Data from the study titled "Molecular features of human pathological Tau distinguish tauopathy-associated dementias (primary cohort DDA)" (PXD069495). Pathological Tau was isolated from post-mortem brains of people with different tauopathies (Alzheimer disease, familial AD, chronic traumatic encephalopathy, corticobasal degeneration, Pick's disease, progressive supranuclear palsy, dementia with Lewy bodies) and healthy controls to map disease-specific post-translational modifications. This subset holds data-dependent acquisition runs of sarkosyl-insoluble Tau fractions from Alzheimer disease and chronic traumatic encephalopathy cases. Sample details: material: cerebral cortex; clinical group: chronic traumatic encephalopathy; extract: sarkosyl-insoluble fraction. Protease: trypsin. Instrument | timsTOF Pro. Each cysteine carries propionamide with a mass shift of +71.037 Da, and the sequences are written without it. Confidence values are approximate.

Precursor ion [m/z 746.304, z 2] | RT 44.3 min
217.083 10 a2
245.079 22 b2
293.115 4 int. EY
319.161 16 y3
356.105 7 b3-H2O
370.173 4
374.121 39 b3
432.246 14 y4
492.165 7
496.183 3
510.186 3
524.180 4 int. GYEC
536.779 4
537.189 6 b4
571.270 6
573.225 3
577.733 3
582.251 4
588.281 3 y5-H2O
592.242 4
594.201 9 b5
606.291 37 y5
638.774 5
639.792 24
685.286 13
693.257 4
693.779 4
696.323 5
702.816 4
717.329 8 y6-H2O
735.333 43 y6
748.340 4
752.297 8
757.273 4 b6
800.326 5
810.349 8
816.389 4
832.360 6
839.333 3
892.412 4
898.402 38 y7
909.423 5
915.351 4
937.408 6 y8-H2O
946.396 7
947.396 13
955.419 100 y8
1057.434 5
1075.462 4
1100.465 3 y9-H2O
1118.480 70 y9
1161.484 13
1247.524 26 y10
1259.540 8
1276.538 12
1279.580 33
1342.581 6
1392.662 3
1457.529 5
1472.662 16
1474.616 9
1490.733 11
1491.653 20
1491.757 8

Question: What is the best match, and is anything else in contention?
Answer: DEEYGYECLDGK
ID confidence: 99%
Alternative assignments: nothing close